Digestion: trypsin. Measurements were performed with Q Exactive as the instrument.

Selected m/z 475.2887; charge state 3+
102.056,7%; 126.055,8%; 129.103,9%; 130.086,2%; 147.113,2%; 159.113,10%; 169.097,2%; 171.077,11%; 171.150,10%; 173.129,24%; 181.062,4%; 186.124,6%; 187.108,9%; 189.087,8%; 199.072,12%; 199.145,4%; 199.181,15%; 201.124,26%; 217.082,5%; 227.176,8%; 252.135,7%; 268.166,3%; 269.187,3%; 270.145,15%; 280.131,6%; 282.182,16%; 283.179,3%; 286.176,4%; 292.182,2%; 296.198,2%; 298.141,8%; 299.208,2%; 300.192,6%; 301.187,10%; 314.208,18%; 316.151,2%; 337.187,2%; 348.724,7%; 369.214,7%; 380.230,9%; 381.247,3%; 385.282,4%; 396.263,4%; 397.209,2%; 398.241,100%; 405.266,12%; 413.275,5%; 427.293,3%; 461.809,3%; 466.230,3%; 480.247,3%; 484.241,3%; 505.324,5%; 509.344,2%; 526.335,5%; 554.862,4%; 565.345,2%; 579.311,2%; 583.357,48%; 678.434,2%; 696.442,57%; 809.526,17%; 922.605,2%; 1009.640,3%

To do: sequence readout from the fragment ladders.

The neutral mass calculated from the precursor m/z 475.2887 and charge 3+ is 1422.844 Da.

In the y series, reading runs from the C-terminus and begins at water plus a proton (19.018):
y1 147.113: +128.095 = K
y3 301.187: +154.074 = a gap consistent with G + P
y4 398.241: +97.054 = P
y5 526.335: +128.094 = K
y6 583.357: +57.022 = G
y7 696.442: +113.085 = L/I
y8 809.526: +113.084 = L/I
y9 922.605: +113.079 = L/I
y10 1009.640: +87.035 = S
Whole peptide (MH+) minus the last y ion: 414.21 = residues left unassigned

The b series is read from the N-terminus and starts from a proton (1.007):
b2 217.082: +216.075 = a gap consistent with D + T, or E + S
b3 316.151: +99.069 = V

Given the precursor mass, the b ion at 316.151 and the y ion at 1009.640 break bonds that are 99.07 apart: V

Result: (216.075 Da)VVSLLLGKP(154.074 Da)K, incomplete where a mass is shown. Each L may be isoleucine.

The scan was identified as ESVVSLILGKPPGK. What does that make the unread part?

Gap 216.075 -> ES (216.075)
Gap 154.074 -> PG (154.074)
Peptide mass: 1422.845 Da (calculated).

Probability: 99%
Fragment matches:
mz,ion
102.056,a1
129.103,y1-H2O
130.086,y1-NH3
147.113,y1
171.150,internal-VV-CO
173.129,internal-SL-CO
186.124,y2-H2O
187.108,y2-NH3
189.087,a2
199.072,b2-H2O
199.145,internal-VV
199.181,internal-LI-CO
201.124,internal-SL
217.082,b2
227.176,internal-LI
252.135,internal-PPG
268.166,internal-SVV-H2O
282.182,internal-VSL-H2O
283.179,y3-H2O
286.176,internal-SVV
292.182,y6(2+)
296.198,internal-SLI-H2O
298.141,b3-H2O
299.208,internal-LGK
300.192,internal-VSL
301.187,y3
314.208,internal-SLI
316.151,b3
348.724,y7(2+)
380.230,y4-H2O
396.263,internal-LGKP
397.209,b4-H2O
398.241,y4
405.266,y8(2+)
413.275,internal-VSLI
427.293,internal-SLIL
461.809,y9(2+)
484.241,b5-H2O
505.324,y10(2+)
526.335,y5
554.862,y11(2+)
583.357,y6
696.442,y7
809.526,y8
922.605,y9
1009.640,y10